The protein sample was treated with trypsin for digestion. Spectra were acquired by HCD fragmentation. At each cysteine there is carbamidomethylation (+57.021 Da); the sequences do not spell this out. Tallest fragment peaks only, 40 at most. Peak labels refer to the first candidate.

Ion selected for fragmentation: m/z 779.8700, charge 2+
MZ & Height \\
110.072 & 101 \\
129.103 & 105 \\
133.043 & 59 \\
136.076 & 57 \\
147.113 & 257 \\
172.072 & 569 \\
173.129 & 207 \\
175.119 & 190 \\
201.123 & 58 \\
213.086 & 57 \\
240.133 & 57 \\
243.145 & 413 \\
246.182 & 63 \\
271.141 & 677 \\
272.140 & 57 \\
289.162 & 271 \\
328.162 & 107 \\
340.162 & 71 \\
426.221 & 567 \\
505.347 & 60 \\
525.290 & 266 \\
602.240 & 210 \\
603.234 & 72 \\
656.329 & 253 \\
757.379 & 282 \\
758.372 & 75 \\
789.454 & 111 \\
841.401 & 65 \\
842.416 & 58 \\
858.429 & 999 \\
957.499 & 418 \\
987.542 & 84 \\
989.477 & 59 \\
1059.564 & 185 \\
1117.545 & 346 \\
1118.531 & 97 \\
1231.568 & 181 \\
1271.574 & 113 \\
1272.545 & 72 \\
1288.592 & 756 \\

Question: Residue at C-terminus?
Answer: R, that is, arginine.

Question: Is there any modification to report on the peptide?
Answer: Yes, specifically carbamylation on the N-terminus.

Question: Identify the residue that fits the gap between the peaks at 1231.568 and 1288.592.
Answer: The two peaks differ by 57.024; this matches glycine (G), residue mass 57.021.

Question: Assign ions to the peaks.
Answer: 175.119: y1+ +R, 289.162: y2+ +N, 426.221: y3+ +H, 525.290: y4+ +V, 656.329: y5+ +M, 757.379: y6+ +T, 858.429: y7+ +T, 957.499: y8+ +V, 1231.568: y10+ +NC, 1288.592: y11+ +G, 172.072: b2+ +[Carbamyl]-GA, 271.141: b3+ +V, 328.162: b4+ +G, 602.240: b6+ +NC, 272.140: y2-NH3+, 841.401: y7-NH3+, 1271.574: y11-NH3+, 243.145: a3+, 173.129: VT-CO internal, 201.123: VT internal, 110.072: immonium H, 133.043: immonium C(cam)

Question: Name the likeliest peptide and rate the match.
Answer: {"[Carbamyl]-GAVGNCVTTMVHNR": "90%"}